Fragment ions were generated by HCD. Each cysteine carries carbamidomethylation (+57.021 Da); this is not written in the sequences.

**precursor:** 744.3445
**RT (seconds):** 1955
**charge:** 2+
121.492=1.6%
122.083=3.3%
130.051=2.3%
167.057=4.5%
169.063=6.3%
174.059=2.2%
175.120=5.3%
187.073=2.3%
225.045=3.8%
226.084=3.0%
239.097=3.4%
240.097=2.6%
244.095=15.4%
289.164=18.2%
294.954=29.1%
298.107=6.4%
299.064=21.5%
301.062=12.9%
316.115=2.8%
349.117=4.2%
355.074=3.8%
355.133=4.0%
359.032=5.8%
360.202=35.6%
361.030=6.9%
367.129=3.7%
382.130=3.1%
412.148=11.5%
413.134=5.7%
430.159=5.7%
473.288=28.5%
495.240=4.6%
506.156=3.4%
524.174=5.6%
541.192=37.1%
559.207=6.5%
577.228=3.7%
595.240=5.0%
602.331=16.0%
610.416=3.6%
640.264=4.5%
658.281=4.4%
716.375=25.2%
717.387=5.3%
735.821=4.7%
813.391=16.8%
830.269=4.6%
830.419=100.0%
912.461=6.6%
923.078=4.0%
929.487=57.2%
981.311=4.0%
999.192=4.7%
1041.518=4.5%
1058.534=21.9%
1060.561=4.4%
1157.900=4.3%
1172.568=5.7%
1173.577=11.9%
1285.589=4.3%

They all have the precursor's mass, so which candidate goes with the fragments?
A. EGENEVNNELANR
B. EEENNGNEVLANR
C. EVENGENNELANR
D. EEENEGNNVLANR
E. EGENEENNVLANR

Selected: A, EGENEVNNELANR.

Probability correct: 99%
Labelled peaks:
- b2-H2O, 169.063
- y1, 175.120
- b2, 187.073
- int(EN-H2O), 226.084
- int(EN), 244.095
- y2, 289.164
- b3-H2O, 298.107
- b3, 316.115
- y3, 360.202
- b4-H2O, 412.148
- b4-NH3, 413.134
- b4, 430.159
- y4, 473.288
- b5-H2O, 541.192
- b5, 559.207
- y5, 602.331
- b6-H2O, 640.264
- b6, 658.281
- y6, 716.375
- precursor-NH3 2+, 735.821
- y7-NH3, 813.391
- y7, 830.419
- y8-NH3, 912.461
- y8, 929.487
- y9-NH3, 1041.518
- y9, 1058.534
- y10, 1172.568